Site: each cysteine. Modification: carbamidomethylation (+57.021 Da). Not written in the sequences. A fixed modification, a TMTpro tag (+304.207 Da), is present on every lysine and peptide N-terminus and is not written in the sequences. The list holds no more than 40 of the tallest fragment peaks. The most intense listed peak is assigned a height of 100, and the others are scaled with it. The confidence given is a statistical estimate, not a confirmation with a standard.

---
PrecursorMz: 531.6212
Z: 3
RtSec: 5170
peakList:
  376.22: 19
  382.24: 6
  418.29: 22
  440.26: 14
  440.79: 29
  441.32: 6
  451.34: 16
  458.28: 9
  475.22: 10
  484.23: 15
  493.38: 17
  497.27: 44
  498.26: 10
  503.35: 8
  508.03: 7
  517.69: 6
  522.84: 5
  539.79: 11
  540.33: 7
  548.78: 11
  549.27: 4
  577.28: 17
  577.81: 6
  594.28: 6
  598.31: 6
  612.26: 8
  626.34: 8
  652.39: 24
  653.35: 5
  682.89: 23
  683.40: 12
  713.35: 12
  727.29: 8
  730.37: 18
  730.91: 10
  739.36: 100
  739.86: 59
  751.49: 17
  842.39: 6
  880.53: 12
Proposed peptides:
- FTVVESEGPGGLP - high
PTMs: only the fixed ones; Chemical formula: C66[13C]7H114N14[15N]2O23; Calculated monoisotopic mass: 1591.8418 Da; Error: -0.0 ppm; Share of listed intensity explained: 55%; Bond coverage: 8 of 12; Protein: Aminopeptidase N (KY5_1178, A0A291Q3X4); Protein positions: 245-257; Organism: Streptomyces formicae; Specificity: one end was not made by the enzyme; Order not shown by the fragments: F1-V3, P9-G11
Fragment annotation: 440.26 y5, 484.23 b6(2+), 497.27 y6, 498.26 y6 M+1, 539.79 b7-H2O(2+), 548.78 b7(2+), 577.28 b8(2+), 626.34 y7, 652.39 b3, 653.35 b3 M+1, 682.89 b11(2+), 713.35 y8, 730.37 b12-H2O(2+), 739.36 b12(2+), 751.49 b4, 842.39 y9, 880.53 b5

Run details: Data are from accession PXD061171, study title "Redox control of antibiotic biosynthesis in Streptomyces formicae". Organism of origin: Streptomyces formicae. Sample conditions: material: whole-cell biomass; medium: SFM agar; time: 5 days growth. Proteins were digested with trypsin. Instrument: Orbitrap Eclipse (fragmentation by CID). Fragment masses are of low resolution, good to about 0.5 m/z.